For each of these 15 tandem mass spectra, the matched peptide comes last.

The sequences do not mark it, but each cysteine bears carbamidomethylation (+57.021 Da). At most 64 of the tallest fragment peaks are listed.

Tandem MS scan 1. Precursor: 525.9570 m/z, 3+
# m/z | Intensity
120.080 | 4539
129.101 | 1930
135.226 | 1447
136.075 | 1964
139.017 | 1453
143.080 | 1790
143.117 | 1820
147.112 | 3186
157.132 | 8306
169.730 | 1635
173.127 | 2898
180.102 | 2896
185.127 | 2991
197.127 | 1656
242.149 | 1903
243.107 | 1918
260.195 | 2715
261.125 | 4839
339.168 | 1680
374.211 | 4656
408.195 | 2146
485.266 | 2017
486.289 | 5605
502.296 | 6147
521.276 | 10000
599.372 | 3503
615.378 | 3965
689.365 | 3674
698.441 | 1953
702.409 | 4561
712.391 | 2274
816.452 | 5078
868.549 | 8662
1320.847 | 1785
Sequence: LM[+15.9949]LFPAANSLNQLK, 99%
Monoisotopic mass: 1574.8490 Da; Mass error: +0.1 ppm
Fragment annotation: 120.080 (immonium F); 129.101 (y1-H2O+); 143.080 (internal AA); 147.112 (y1+); 197.127 (b2-CH4SO+); 242.149 (internal QL); 243.107 (internal NQ); 260.195 (y2+); 261.125 (b2+); 374.211 (b3+); 408.195 (internal M[+15.9949]LF); 485.266 (y4-NH3+); 502.296 (y4+); 521.276 (b4+); 615.378 (y5+); 689.365 (b6+); 702.409 (y6+); 816.452 (y7+)

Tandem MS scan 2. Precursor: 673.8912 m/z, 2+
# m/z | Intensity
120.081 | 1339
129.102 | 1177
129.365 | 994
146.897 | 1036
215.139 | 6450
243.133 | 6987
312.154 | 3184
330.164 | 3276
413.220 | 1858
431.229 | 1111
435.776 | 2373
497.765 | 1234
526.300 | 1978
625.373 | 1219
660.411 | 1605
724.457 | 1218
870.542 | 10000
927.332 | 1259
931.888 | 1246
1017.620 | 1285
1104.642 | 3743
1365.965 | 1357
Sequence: IESFPLMAIVVK, 90%
Monoisotopic mass: 1345.7679 Da; Mass error: -0.1 ppm
Fragment annotation: 120.081 (immonium F); 129.102 (y1-H2O+); 215.139 (a2+); 243.133 (b2+); 312.154 (b3-H2O+); 330.164 (b3+); 413.220 (internal PLMA); 435.776 (y8++); 526.300 (internal PLMAI); 625.373 (internal PLMAIV); 660.411 (y6+); 870.542 (y8+); 1017.620 (y9+); 1104.642 (y10+)

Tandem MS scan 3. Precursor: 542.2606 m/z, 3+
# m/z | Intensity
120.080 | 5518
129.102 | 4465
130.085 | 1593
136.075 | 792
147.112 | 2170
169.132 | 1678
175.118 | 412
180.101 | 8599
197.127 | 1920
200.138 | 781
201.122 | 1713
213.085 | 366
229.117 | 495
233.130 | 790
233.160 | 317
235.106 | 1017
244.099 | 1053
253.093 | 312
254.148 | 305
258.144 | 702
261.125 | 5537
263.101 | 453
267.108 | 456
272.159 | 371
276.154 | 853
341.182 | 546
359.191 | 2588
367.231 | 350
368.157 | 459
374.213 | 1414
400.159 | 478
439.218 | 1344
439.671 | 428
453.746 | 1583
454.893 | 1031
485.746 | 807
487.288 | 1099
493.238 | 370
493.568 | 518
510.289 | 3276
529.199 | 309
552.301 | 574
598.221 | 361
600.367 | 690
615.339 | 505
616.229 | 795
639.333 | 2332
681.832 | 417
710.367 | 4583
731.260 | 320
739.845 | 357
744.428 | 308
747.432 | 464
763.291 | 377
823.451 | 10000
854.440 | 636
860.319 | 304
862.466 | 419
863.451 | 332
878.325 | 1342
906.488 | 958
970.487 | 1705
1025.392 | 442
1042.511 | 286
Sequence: FDHESFDFLKPDK, 99%
Monoisotopic mass: 1623.7569 Da; Mass error: +1.9 ppm
Fragment annotation: 120.080 (immonium F); 129.102 (y1-H2O+); 130.085 (y1-NH3+); 147.112 (y1+); 180.101 (y3++); 235.106 (a2+); 263.101 (b2+); 341.182 (y3-H2O+); 359.191 (y3+); 400.159 (b3+); 439.671 (b7++); 454.893 (y11+++); 487.288 (y4+); 529.199 (b4+); 598.221 (b5-H2O+); 600.367 (y5+); 616.229 (b5+); 681.832 (y11++); 747.432 (y6+); 763.291 (b6+); 860.319 (b7-H2O+); 862.466 (y7+); 878.325 (b7+); 1025.392 (b8+)

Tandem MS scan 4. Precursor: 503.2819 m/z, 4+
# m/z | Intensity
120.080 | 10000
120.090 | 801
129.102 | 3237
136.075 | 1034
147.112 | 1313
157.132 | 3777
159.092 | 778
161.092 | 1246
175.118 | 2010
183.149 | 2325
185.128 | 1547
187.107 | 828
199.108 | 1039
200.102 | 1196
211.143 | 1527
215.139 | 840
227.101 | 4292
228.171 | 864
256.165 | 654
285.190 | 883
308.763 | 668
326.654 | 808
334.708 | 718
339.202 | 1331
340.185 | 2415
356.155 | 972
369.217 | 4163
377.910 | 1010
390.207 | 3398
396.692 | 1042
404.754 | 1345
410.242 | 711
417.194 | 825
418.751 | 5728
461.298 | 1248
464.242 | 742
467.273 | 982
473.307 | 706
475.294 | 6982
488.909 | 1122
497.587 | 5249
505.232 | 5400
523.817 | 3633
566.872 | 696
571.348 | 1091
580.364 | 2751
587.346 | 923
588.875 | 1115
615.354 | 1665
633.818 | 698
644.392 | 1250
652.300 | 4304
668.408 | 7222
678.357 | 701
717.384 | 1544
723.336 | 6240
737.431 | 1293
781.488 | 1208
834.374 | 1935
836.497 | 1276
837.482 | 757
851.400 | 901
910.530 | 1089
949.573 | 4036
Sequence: KGTSLLHVIPIQAFDSQR, 99%
Monoisotopic mass: 2009.1058 Da; Mass error: -3.6 ppm
Fragment annotation: 120.080 (immonium F); 175.118 (y1+); 183.149 (internal IP-CO); 200.102 (internal QA); 211.143 (internal IP); 326.654 (y5++); 339.202 (internal PIQ); 369.217 (b7++); 390.207 (y3+); 410.242 (b8-NH3++); 417.194 (y7-H2O++); 418.751 (b8++); 475.294 (b9++); 505.232 (y4+); 523.817 (b10++); 571.348 (b11-H2O++); 580.364 (b11++); 644.392 (b12++); 652.300 (y5+); 723.336 (y6+); 737.431 (b7+); 834.374 (y7-NH3+); 836.497 (b8+); 851.400 (y7+); 949.573 (b9+)

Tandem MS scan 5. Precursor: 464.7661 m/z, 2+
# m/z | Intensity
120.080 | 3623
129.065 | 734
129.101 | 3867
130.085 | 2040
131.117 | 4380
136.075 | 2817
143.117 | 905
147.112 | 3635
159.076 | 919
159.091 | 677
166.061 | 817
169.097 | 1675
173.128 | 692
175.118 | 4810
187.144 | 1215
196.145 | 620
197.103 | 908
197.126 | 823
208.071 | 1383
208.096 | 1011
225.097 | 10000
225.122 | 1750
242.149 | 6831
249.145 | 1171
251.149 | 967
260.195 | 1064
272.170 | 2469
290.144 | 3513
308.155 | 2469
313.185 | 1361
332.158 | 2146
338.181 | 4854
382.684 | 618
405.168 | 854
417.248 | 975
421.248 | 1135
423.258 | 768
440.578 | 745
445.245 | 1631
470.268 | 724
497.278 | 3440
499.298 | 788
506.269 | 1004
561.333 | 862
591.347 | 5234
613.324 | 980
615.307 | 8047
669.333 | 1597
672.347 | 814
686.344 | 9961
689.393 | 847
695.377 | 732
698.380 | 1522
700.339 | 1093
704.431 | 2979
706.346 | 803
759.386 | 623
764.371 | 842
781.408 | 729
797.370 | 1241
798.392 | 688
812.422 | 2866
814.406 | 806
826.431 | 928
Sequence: SHLPAYLK, 99%
Monoisotopic mass: 927.5178 Da; Mass error: -0.2 ppm
Fragment annotation: 129.101 (y1-H2O+); 130.085 (y1-NH3+); 136.075 (immonium Y); 147.112 (y1+); 197.103 (a2+); 225.097 (b2+); 260.195 (y2+); 332.158 (internal PAY); 338.181 (b3+); 421.248 (y7++); 423.258 (y3+); 445.245 (internal LPAY); 506.269 (b5+); 591.347 (y5+); 669.333 (b6+); 704.431 (y6+)

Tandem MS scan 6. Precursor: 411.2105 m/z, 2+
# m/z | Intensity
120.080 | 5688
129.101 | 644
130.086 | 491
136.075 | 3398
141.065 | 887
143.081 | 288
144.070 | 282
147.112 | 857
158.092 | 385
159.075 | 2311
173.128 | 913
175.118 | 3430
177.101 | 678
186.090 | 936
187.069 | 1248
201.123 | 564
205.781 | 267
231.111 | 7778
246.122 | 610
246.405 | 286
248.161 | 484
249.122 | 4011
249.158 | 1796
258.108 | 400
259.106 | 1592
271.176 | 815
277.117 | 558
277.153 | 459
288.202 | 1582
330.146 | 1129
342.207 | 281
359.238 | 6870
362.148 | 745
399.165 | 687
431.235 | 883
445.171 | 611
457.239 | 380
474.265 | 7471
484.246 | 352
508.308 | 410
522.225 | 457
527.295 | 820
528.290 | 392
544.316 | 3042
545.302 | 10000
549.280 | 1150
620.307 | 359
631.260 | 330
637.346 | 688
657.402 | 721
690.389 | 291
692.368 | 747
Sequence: EFADAIR, 99%
Monoisotopic mass: 820.4079 Da; Mass error: -1.8 ppm
Fragment annotation: 120.080 (immonium F); 158.092 (y1-NH3+); 159.075 (internal AD-CO); 175.118 (y1+); 187.069 (internal AD); 249.122 (a2+); 258.108 (internal ADA); 259.106 (b2-H2O+); 271.176 (y2-NH3+); 277.117 (b2+); 288.202 (y2+); 330.146 (b3-H2O+); 342.207 (y3-NH3+); 359.238 (y3+); 445.171 (b4-H2O+); 457.239 (y4-NH3+); 474.265 (y4+); 527.295 (y5-H2O+); 545.302 (y5+); 692.368 (y6+)

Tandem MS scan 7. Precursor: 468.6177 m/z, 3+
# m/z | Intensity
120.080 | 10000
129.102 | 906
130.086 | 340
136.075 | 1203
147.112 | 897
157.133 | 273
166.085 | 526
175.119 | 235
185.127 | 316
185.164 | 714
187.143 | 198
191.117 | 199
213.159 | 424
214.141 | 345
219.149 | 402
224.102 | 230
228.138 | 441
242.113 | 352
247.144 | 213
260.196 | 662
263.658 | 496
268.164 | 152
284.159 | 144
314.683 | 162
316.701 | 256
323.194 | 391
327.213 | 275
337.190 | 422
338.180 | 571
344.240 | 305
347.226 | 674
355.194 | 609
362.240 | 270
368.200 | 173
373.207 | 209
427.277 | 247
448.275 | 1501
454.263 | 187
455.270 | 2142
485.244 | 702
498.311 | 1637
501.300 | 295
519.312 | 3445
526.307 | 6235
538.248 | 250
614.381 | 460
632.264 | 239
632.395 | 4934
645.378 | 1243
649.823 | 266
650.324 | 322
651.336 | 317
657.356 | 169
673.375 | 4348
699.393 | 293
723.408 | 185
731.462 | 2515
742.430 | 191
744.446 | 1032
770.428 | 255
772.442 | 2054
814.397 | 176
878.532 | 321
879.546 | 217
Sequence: RIGQAFVIATSLK, 99%
Monoisotopic mass: 1402.8296 Da; Mass error: +1.2 ppm
Fragment annotation: 120.080 (immonium F); 129.102 (y1-H2O+); 130.086 (y1-NH3+); 147.112 (y1+); 157.133 (internal IA-CO); 185.127 (internal IA); 185.164 (internal VI-CO); 213.159 (internal VI); 219.149 (internal FV-CO); 228.138 (b4++); 247.144 (internal FV); 260.196 (y2+); 263.658 (b5++); 316.701 (y6++); 327.213 (b3+); 337.190 (b6++); 347.226 (y3+); 373.207 (internal IATS); 427.277 (a4+); 448.275 (y4+); 455.270 (b4+); 498.311 (a5+); 501.300 (y5-H2O+); 519.312 (y5+); 526.307 (b5+); 614.381 (y6-H2O+); 632.395 (y6+); 645.378 (a6+); 673.375 (b6+); 731.462 (y7+); 744.446 (a7+); 772.442 (b7+); 878.532 (y8+)

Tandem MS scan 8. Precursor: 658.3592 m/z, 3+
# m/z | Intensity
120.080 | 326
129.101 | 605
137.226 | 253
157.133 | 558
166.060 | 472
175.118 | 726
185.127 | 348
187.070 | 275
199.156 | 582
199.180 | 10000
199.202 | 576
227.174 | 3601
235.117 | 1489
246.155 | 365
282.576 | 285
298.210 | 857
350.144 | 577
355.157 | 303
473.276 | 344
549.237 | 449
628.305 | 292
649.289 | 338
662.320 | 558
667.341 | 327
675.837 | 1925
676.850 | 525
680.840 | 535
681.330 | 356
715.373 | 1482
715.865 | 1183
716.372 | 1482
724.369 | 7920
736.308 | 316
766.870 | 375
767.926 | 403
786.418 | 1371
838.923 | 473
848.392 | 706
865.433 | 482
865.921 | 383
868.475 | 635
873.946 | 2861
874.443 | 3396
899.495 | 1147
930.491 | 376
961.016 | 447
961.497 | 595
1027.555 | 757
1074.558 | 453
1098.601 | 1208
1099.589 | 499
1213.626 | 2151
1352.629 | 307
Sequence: LIALDPHDAQLANQNLAR, 99%
Monoisotopic mass: 1972.0490 Da; Mass error: +3.4 ppm
Fragment annotation: 157.133 (internal IA-CO); 175.118 (y1+); 185.127 (internal IA); 187.070 (internal DA); 199.180 (a2+); 227.174 (b2+); 235.117 (internal PH); 246.155 (y2+); 298.210 (b3+); 350.144 (internal DPH); 473.276 (y4+); 549.237 (internal PHDAQ); 662.320 (internal PHDAQL); 667.341 (y12-NH3++); 675.837 (y12++); 715.373 (y6+); 715.865 (y13-NH3++); 716.372 (y13-NH3++ iso1); 724.369 (y13++); 786.418 (y7+); 865.433 (y16-NH3++); 873.946 (y16++); 874.443 (y16++ iso1); 899.495 (y8+); 930.491 (y17++); 1027.555 (y9+); 1074.558 (b10+); 1098.601 (y10+); 1213.626 (y11+)

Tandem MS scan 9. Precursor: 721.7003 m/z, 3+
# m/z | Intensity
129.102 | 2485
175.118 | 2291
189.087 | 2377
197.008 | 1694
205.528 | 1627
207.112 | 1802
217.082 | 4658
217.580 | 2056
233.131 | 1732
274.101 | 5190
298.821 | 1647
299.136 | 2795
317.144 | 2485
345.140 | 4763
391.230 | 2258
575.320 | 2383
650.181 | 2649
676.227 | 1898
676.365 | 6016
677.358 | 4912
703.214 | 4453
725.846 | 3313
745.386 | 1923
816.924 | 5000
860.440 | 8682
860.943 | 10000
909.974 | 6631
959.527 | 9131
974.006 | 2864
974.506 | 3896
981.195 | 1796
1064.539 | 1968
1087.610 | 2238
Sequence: TDGAVSGLNTCKPALELFNR, 90%
Monoisotopic mass: 2162.0790 Da; Mass error: +0.0 ppm
Fragment annotation: 175.118 (y1+); 189.087 (a2+); 217.082 (b2+); 274.101 (b3+); 317.144 (a4+); 345.140 (b4+); 816.924 (y14++); 860.440 (y15++); 860.943 (y15++ iso1); 909.974 (y16++); 959.527 (y8+); 974.006 (y18++); 974.506 (y18++ iso1); 1087.610 (y9+)

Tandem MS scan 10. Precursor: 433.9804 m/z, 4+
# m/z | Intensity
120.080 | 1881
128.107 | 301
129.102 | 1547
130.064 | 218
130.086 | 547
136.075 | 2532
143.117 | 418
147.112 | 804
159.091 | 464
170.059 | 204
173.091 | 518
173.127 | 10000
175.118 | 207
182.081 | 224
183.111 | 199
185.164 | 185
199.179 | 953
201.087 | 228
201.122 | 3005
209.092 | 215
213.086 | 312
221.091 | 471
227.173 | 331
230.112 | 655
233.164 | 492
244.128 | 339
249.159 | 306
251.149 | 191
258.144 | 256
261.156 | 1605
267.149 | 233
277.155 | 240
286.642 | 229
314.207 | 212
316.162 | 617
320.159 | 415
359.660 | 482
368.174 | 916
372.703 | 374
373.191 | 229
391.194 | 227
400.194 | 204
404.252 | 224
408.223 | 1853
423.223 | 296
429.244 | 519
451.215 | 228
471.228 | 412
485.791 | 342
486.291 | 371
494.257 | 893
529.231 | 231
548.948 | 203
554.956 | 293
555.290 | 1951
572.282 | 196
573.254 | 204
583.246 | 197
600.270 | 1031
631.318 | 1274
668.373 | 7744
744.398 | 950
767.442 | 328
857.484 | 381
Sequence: AERNEYLLLHAFEK, 99%
Monoisotopic mass: 1731.8944 Da; Mass error: -1.1 ppm
Fragment annotation: 120.080 (immonium F); 129.102 (y1-H2O+); 130.086 (y1-NH3+); 136.075 (immonium Y); 147.112 (y1+); 173.091 (a2+); 201.087 (b2+); 258.144 (y2-H2O+); 316.162 (y5++); 372.703 (y6++); 400.194 (internal ERN); 423.223 (y3+); 429.244 (y7++); 471.228 (b4+); 485.791 (y8++); 486.291 (y8++ iso1); 494.257 (y4+); 529.231 (internal ERNE); 583.246 (b5-NH3+); 600.270 (b5+); 631.318 (y5+); 744.398 (y6+); 857.484 (y7+)

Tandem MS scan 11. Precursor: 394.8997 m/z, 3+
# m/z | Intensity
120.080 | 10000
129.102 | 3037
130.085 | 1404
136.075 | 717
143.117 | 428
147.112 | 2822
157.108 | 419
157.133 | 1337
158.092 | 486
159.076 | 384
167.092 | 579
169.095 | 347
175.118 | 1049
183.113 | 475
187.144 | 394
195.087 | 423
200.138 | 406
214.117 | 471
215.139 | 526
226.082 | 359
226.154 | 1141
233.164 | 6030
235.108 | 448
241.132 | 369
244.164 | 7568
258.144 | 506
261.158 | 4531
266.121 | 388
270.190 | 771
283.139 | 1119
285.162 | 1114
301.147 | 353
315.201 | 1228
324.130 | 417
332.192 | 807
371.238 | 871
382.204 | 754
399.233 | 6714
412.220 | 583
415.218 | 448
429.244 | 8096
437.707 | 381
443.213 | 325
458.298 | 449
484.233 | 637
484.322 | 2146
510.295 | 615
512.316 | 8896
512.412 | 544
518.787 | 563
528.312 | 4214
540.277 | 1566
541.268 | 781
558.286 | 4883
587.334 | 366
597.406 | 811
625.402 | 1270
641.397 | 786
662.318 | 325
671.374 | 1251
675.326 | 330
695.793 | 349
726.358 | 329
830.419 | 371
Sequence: RLELIENAPK, 99%
Monoisotopic mass: 1181.6768 Da; Mass error: +0.4 ppm
Fragment annotation: 129.102 (y1-H2O+); 130.085 (y1-NH3+); 147.112 (y1+); 169.095 (internal AP); 226.154 (y2-H2O+); 244.164 (y2+); 270.190 (b2+); 283.139 (internal NAP); 315.201 (y3+); 371.238 (a3+); 382.204 (b3-NH3+); 399.233 (b3+); 412.220 (y4-NH3+); 429.244 (y4+); 484.322 (a4+); 512.316 (b4+); 518.787 (b9++); 540.277 (y5-H2O+); 558.286 (y5+); 597.406 (a5+); 625.402 (b5+); 671.374 (y6+)

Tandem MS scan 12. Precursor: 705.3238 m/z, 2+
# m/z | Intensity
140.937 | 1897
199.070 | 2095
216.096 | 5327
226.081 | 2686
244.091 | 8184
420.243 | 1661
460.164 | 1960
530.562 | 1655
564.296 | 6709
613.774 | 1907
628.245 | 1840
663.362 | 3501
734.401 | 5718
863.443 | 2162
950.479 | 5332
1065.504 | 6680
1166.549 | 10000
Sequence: NETDSEAVGSSSVK, 99%
Monoisotopic mass: 1408.6318 Da; Mass error: +0.9 ppm
Fragment annotation: 216.096 (a2+); 226.081 (b2-H2O+); 244.091 (b2+); 420.243 (y4+); 460.164 (b4+); 564.296 (y6+); 663.362 (y7+); 734.401 (y8+); 863.443 (y9+); 950.479 (y10+); 1065.504 (y11+); 1166.549 (y12+)

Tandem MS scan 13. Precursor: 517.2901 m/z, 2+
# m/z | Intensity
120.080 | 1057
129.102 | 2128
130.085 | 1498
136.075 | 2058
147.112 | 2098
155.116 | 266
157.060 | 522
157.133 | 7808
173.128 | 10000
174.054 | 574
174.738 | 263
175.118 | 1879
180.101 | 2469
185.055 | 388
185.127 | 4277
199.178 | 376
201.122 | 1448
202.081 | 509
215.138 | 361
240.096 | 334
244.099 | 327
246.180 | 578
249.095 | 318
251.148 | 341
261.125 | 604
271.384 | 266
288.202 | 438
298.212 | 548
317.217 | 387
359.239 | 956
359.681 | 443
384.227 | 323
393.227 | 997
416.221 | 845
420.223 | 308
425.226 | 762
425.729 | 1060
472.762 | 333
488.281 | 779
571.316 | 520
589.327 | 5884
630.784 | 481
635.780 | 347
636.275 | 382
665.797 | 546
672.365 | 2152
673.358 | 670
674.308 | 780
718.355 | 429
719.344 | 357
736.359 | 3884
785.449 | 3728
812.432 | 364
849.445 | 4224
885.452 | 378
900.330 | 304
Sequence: AILM[+15.9949]TEALR, 99%
Monoisotopic mass: 1032.5638 Da; Mass error: +1.8 ppm
Fragment annotation: 157.133 (a2+); 175.118 (y1+); 185.127 (b2+); 261.125 (internal LM[+15.9949]); 288.202 (y2+); 298.212 (b3+); 359.239 (y3+); 359.681 (y6-H2O++); 393.227 (y7-CH4SO++); 416.221 (y7-H2O++); 425.226 (y7++); 472.762 (y8-H2O++); 488.281 (y4+); 571.316 (y5-H2O+); 589.327 (y5+); 672.365 (y6-CH4SO+); 718.355 (y6-H2O+); 719.344 (y6-NH3+); 736.359 (y6+); 785.449 (y7-CH4SO+); 849.445 (y7+)

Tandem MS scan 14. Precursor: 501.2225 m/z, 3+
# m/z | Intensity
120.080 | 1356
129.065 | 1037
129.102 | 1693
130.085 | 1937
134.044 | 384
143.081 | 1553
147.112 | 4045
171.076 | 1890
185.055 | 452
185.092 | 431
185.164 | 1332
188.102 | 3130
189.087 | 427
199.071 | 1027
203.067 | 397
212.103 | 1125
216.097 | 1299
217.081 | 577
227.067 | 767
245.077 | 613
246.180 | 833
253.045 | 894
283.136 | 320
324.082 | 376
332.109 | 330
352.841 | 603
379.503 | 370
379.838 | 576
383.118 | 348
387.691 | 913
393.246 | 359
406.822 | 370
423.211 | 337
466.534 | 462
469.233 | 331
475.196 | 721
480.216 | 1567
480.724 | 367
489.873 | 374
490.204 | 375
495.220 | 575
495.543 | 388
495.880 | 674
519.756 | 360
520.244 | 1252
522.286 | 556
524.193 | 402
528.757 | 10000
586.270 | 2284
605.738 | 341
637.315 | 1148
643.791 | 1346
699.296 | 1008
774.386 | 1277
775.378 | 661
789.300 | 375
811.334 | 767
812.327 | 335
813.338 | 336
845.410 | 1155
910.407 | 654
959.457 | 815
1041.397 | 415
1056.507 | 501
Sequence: NTDDPNAHDEFVK, 99%
Monoisotopic mass: 1500.6481 Da; Mass error: -1.6 ppm
Fragment annotation: 120.080 (immonium F); 129.102 (y1-H2O+); 130.085 (y1-NH3+); 147.112 (y1+); 188.102 (a2+); 189.087 (internal TD-CO); 199.071 (b2-NH3+); 212.103 (internal PN); 216.097 (b2+); 217.081 (internal TD); 227.067 (internal DE-H2O); 245.077 (internal DE); 246.180 (y2+); 283.136 (internal PNA); 332.109 (internal TDD); 387.691 (y6++); 393.246 (y3+); 423.211 (y7++); 495.220 (parent-H2O+++); 495.543 (parent-NH3+++); 495.880 (parent-NH3+++ iso1); 519.756 (y9-H2O++); 520.244 (y9-NH3++); 522.286 (y4+); 528.757 (y9++); 586.270 (y10++); 637.315 (y5+); 845.410 (y7+); 959.457 (y8+); 1056.507 (y9+)

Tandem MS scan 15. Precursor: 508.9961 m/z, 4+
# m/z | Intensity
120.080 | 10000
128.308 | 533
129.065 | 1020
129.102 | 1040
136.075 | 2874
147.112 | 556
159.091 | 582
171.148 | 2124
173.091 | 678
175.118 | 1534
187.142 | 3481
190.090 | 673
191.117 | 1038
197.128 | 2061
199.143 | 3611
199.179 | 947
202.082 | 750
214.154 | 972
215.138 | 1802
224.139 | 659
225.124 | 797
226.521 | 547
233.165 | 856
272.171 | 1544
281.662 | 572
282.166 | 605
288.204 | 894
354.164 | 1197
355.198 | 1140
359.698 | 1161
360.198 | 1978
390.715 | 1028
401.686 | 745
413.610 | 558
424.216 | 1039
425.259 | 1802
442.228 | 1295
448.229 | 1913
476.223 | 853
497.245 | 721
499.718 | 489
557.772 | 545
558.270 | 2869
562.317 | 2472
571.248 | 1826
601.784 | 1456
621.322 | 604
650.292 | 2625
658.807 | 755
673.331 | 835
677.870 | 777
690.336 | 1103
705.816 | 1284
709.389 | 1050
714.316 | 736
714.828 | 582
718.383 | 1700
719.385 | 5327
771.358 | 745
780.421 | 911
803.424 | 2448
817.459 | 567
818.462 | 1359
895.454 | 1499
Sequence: QLEAFQNSGYDAFHHLR, 99%
Monoisotopic mass: 2031.9551 Da; Mass error: +0.1 ppm
Fragment annotation: 120.080 (immonium F); 136.075 (immonium Y); 175.118 (y1+); 202.082 (internal NS); 214.154 (a2+); 224.139 (b2-H2O+); 225.124 (b2-NH3+); 281.662 (y4++); 288.204 (y2+); 354.164 (b3-NH3+); 355.198 (y5++); 390.715 (y6++); 424.216 (b4-H2O+); 425.259 (y3+); 442.228 (b4+); 448.229 (y7++); 558.270 (y9++); 562.317 (y4+); 601.784 (y10++); 650.292 (y11-NH3++); 658.807 (y11++); 709.389 (y5+); 714.316 (y12-NH3++); 780.421 (y6+); 895.454 (y7+)

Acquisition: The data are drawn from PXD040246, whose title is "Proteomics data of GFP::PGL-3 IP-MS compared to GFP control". The sample comes from Caenorhabditis elegans. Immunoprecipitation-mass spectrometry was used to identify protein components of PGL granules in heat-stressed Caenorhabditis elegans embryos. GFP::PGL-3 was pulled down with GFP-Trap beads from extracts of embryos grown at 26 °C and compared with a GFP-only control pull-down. Recorded for this sample: material: embryos; treatment: heat stress (26 °C); extract: GFP-Trap immunoprecipitation. Proteolytic enzyme: trypsin. Note that the data were acquired on Orbitrap Exploris 480 with HCD fragmentation.